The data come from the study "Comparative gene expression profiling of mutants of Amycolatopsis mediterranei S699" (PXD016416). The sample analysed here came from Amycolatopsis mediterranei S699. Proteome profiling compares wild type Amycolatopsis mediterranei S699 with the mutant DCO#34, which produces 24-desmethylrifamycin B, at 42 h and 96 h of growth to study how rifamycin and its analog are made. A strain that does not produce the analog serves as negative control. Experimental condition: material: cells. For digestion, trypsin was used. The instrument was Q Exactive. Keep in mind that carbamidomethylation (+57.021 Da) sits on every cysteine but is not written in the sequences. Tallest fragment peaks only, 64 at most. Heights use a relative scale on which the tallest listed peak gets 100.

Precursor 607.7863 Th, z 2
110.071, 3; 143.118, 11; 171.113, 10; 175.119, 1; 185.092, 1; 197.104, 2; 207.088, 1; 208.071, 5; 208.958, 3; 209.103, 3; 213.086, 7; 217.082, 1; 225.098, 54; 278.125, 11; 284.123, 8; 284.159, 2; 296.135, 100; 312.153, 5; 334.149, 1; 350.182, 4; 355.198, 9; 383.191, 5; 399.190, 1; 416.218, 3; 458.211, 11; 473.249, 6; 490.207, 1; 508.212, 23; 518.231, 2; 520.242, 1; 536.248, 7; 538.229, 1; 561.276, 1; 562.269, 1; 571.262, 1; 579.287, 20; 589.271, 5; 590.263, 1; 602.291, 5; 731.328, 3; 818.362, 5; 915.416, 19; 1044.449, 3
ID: AVEPSEEGGSPR
Probability correct: 99%
Runners-up: none
Modified residues: none | Molecular formula: C49H79N15O21 | Calculated monoisotopic mass: 1213.5575 Da | Protein's organism: Amycolatopsis mediterranei | Measured neutral mass: 1213.558 Da | Residues whose order the peaks leave open: A1-V2, G9-P11
Peak assignments:
a2 143.118
b2 171.113
y1 175.119
y4 416.218
y9(2+) 458.211
y5 473.249
y6 602.291
y7 731.328
y8 818.362
y9 915.416
y10 1044.449